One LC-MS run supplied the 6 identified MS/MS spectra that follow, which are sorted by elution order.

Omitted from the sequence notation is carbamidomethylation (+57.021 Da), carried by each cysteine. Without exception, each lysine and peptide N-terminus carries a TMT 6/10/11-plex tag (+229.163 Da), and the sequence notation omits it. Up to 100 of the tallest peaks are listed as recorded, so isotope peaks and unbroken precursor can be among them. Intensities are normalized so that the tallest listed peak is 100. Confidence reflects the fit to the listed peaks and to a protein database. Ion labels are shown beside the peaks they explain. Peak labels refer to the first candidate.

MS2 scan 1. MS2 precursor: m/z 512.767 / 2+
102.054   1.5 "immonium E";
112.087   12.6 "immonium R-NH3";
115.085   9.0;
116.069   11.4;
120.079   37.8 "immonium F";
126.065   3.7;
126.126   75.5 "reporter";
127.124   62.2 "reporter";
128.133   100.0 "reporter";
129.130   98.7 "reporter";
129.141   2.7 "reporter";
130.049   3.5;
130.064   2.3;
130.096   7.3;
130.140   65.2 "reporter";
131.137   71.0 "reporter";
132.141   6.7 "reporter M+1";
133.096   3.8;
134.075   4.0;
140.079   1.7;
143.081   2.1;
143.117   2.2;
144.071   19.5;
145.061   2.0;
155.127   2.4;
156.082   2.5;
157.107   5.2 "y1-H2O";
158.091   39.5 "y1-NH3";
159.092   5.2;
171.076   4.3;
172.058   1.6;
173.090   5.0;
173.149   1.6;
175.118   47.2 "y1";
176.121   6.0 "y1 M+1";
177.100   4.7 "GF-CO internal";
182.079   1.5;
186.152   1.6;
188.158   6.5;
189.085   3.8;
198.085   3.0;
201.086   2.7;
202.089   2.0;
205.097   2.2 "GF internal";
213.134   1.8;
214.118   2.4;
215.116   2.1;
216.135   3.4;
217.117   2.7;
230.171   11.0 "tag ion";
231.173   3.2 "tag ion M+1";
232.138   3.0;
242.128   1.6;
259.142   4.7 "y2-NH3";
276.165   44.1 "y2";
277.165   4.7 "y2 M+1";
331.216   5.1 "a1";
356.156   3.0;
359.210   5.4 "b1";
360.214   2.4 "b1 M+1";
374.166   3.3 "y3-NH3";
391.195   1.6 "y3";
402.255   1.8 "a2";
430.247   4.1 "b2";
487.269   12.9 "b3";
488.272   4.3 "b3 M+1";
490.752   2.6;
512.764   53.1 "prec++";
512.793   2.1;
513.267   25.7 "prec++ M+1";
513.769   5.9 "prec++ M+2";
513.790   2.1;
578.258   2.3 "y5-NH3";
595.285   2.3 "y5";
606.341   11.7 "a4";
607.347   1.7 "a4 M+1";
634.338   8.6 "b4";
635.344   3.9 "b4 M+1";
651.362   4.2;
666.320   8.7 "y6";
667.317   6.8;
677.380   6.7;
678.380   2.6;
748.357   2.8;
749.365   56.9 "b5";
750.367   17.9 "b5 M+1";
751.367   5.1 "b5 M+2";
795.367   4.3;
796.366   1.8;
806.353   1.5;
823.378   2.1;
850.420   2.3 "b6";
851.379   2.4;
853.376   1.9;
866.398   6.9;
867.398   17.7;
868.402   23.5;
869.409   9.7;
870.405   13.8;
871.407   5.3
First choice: EAGFDTR [98%]
Backbone bonds with an ion: 6 of 6
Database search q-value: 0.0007
Neutral mass: 1023.519 Da

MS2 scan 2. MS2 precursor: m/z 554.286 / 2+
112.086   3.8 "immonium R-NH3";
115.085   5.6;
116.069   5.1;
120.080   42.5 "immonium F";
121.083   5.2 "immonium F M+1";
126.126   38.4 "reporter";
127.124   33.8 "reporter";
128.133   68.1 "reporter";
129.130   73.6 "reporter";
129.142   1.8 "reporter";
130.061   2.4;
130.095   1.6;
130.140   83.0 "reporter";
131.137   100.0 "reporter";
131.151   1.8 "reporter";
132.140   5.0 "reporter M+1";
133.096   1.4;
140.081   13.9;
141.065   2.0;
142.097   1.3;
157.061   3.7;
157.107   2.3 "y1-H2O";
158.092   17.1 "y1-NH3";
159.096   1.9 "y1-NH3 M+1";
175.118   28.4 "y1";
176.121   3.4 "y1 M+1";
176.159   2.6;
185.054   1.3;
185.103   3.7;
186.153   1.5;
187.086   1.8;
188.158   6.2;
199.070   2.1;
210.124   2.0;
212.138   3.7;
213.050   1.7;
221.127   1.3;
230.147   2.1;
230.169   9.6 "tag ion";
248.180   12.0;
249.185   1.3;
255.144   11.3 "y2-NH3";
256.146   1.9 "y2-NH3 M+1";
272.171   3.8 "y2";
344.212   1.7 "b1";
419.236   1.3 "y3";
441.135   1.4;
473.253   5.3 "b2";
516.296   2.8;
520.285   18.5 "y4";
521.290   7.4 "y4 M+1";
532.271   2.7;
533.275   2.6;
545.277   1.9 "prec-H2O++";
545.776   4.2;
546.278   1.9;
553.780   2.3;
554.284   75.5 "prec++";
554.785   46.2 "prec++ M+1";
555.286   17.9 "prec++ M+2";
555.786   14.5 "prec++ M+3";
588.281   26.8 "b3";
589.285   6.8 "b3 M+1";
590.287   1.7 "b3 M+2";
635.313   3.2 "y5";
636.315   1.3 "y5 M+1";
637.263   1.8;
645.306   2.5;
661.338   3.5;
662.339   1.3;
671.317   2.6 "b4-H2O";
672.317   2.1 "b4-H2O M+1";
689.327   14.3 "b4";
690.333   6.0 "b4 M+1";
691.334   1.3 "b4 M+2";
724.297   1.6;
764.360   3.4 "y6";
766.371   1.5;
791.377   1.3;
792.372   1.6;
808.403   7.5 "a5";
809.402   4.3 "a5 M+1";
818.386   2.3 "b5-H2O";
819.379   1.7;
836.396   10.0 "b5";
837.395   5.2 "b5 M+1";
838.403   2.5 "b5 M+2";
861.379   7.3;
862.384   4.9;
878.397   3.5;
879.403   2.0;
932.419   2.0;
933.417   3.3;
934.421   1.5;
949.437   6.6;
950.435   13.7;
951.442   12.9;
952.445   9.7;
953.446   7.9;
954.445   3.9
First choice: NEDTFPR [99%]
Backbone bonds with an ion: 6 of 6
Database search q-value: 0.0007
Neutral mass: 1106.557 Da

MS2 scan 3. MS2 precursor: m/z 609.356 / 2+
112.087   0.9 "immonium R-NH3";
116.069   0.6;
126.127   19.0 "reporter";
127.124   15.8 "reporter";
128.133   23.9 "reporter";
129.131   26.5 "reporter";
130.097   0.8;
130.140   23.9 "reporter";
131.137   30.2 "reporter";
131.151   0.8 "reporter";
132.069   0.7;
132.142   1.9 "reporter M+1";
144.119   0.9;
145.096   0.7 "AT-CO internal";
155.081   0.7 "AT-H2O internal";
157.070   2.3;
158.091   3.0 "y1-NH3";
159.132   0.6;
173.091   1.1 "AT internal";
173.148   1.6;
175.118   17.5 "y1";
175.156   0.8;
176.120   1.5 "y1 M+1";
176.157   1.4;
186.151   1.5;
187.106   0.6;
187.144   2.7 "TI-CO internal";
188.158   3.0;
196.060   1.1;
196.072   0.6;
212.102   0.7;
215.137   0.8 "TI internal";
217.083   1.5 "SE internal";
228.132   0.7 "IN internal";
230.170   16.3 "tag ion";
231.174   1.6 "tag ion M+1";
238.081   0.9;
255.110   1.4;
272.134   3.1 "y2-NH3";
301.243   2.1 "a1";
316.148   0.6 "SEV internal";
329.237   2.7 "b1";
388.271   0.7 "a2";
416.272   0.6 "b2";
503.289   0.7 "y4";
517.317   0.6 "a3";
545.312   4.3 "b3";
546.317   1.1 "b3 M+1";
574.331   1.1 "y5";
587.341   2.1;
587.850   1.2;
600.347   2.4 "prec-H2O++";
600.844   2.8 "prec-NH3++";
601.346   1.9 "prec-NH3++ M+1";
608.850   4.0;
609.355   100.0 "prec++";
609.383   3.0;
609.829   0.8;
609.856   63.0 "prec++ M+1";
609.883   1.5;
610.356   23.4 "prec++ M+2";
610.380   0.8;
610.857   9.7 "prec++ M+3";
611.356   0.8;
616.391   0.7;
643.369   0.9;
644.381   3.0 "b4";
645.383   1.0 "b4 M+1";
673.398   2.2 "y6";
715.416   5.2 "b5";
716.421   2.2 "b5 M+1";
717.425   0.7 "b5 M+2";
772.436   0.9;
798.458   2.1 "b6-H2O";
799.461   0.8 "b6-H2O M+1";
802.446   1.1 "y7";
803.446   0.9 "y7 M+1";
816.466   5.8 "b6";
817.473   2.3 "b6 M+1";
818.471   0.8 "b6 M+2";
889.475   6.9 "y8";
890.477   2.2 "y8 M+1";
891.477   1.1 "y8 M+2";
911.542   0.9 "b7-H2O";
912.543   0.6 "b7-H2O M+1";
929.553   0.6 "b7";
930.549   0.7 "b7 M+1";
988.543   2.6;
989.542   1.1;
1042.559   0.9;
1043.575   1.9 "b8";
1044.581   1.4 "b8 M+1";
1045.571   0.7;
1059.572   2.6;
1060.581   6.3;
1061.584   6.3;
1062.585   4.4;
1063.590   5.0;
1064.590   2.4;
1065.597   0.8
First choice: VSEVATINR [99%]
Backbone bonds with an ion: 8 of 8
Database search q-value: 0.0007
Neutral mass: 1216.697 Da

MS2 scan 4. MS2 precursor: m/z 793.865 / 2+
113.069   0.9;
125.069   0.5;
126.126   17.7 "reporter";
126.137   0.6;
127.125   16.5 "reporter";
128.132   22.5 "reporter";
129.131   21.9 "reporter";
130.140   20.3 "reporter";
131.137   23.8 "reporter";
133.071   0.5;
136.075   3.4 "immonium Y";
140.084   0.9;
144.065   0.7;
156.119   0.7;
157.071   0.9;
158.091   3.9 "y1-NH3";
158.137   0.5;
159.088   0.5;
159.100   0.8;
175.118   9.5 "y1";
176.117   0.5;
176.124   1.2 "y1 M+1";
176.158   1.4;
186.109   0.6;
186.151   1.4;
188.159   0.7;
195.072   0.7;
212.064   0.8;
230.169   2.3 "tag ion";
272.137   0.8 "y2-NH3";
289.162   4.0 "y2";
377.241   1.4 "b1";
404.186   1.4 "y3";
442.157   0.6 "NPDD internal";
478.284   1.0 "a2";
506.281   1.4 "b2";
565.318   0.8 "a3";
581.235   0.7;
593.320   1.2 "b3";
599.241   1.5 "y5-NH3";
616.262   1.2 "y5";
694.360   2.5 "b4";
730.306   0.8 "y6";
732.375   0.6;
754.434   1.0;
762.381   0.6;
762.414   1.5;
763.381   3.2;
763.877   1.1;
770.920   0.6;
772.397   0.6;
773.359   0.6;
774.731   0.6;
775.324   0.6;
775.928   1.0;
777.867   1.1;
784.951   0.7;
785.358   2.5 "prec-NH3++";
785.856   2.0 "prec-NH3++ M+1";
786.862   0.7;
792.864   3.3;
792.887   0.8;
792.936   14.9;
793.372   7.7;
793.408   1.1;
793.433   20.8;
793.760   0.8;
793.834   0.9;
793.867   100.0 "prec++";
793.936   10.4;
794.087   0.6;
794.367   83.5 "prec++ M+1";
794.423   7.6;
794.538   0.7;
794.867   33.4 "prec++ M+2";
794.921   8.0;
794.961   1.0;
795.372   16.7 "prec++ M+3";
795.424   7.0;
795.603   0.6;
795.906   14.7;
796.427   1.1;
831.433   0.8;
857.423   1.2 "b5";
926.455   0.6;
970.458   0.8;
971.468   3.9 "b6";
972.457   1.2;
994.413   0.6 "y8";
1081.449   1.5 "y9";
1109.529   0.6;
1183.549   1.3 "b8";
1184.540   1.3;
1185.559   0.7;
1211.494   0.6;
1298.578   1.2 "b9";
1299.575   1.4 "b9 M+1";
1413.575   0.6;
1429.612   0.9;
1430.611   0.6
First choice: FESTYNPDDNR [99%]
Backbone bonds with an ion: 9 of 10
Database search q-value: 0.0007
Neutral mass: 1585.715 Da

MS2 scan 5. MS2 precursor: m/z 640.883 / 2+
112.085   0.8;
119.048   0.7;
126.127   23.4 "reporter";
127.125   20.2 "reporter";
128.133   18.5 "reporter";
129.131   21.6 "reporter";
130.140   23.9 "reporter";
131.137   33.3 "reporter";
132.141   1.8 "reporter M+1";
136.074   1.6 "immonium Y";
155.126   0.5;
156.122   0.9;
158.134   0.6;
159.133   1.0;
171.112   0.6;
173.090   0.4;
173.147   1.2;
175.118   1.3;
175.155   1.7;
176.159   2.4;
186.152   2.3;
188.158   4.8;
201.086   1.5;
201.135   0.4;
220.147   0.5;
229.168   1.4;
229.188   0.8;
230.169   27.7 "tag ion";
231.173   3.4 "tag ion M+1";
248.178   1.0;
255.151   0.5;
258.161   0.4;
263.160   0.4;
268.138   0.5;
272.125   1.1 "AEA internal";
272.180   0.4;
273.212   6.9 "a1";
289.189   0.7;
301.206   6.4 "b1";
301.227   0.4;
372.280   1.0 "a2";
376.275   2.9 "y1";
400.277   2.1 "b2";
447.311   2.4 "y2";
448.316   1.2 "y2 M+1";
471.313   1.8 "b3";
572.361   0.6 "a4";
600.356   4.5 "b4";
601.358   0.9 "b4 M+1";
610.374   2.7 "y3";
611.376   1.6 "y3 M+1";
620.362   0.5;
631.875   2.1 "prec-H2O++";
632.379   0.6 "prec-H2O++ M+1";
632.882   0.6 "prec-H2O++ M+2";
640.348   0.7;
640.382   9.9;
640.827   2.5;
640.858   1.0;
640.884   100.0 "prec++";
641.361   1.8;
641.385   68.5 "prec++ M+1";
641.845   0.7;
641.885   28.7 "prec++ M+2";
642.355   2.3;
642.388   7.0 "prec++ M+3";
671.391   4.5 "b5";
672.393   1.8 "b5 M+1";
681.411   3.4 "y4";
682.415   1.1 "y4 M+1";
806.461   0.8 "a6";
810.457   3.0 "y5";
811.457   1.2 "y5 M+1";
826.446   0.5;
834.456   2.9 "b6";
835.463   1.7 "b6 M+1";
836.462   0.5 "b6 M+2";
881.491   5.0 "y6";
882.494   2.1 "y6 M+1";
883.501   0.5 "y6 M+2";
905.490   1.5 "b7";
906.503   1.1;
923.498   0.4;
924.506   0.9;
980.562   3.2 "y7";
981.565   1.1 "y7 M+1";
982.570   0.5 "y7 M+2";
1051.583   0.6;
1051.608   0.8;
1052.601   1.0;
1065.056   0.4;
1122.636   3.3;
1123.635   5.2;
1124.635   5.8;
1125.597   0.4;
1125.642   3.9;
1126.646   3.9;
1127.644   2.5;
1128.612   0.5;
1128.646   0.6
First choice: AVAEAYAK [99%]
Backbone bonds with an ion: 7 of 7
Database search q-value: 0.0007
Neutral mass: 1279.751 Da

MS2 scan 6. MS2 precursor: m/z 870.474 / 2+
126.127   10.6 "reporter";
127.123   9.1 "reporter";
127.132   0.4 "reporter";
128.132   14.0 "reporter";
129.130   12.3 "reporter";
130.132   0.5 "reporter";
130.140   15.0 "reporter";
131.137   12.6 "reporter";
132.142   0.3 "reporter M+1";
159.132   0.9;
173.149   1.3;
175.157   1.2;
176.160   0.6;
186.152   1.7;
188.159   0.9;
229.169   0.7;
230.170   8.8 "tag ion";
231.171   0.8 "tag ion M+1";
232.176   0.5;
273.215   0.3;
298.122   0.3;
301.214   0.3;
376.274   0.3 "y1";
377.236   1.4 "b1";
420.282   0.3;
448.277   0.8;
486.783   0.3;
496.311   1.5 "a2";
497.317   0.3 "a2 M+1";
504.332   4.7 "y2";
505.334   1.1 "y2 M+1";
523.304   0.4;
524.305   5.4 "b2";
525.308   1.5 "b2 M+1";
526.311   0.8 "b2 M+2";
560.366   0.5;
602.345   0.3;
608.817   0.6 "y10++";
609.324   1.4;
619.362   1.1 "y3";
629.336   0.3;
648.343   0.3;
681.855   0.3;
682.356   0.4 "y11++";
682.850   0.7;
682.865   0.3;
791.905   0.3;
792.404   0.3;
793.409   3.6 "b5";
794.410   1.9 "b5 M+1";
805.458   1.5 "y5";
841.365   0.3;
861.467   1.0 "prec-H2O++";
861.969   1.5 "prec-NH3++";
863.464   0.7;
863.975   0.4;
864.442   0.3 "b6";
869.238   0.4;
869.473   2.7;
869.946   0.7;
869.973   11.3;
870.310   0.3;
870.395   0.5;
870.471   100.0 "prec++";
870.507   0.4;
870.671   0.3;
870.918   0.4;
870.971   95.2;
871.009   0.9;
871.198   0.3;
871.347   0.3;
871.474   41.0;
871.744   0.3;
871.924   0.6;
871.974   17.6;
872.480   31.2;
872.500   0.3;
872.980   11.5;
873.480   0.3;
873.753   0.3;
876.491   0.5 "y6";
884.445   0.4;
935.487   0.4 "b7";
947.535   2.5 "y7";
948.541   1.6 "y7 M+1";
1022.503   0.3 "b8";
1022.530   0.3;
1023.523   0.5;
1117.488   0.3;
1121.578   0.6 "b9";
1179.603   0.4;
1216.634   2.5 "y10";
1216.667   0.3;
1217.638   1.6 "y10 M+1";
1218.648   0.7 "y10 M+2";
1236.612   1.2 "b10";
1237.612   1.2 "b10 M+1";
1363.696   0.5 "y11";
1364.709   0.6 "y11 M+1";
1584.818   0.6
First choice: FFPGDAASVDQK [99%]
Backbone bonds with an ion: 9 of 11
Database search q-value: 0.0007
Neutral mass: 1738.933 Da

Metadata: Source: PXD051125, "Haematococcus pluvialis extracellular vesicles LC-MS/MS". EVs isolated from culture medium; proteins extracted with an exosome protein kit, reduced with DTT, alkylated with iodoacetamide, trypsin digested, C18 desalted, TMT labelled, HPLC fractionated, LC-MS/MS, MaxQuant. The sample: organism: Haematococcus pluvialis; material: extracellular vesicles from culture medium; treatment: high light (350 µmol/m2/s) and sodium acetate (45 mM) stress; extract: exosome protein extraction kit, tryptic peptides; method: TMT labelling, HPLC fractionation, LC-MS/MS. The peptides come from proteins digested with trypsin.